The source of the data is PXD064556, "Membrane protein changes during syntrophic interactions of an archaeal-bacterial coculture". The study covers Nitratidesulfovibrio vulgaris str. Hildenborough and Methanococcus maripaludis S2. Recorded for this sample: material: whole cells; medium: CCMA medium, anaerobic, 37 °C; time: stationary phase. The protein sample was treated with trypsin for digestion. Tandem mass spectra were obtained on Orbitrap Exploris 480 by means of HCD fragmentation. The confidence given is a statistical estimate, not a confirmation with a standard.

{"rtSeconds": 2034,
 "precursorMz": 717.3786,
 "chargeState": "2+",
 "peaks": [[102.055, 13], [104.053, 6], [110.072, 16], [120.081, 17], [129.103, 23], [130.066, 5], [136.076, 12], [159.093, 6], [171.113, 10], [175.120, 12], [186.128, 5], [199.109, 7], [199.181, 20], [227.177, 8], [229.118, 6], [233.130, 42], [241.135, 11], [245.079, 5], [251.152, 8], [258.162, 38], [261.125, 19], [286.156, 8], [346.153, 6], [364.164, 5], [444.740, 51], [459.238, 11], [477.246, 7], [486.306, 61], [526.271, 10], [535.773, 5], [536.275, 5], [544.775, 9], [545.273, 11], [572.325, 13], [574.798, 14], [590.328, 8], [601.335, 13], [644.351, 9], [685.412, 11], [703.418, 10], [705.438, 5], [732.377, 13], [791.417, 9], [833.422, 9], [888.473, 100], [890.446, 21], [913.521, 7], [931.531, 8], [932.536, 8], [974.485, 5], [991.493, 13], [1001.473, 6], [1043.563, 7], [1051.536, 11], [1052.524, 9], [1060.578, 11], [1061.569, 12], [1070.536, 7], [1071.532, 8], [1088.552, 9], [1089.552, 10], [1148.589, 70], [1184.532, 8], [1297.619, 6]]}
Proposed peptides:
#1 WVPYPFQNNIR | 0.99
Calculated monoisotopic mass: 1432.7252 Da
Matched intensity: 39%
Bond coverage: 6 of 10
Protein match: Amine oxidase, flavin-containing (DVU_0295, Q72FB9)
Organism: Nitratidesulfovibrio vulgaris
Observed mass: 1432.743 Da
Matched peaks:
120.08  imm. F
136.08  imm. Y
159.09  imm. W
175.12  y(1)
258.16  a(2)
286.16  b(2)
444.74  y(7)^2
526.27  y(8)^2
574.80  y(9)^2
644.35  y(5)
791.42  y(6)
888.47  y(7)
1051.54  y(8)
1148.59  y(9)
Probably co-isolated: EPHLILLDEPTGTMDPITR (3+, m/z 716.71): b(3) 364.16, b(4) 477.25, y(4) 486.31, y(5) 601.34, b(6) 703.42, y(6) 732.38, y(7) 833.42, y(8) 890.45, b(8) 931.53, y(9) 991.49, b(9) 1060.58, y(10) 1088.55